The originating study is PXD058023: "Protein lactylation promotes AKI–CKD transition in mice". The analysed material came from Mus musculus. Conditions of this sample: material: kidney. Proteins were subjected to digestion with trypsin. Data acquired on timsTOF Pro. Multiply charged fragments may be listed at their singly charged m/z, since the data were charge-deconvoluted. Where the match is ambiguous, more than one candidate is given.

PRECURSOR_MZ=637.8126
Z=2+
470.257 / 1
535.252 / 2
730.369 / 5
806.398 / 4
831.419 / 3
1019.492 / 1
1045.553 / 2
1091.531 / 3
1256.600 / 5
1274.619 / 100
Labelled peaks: no ion series assigned
Proposed peptide: no confident match
Measured neutral mass: 1273.611 Da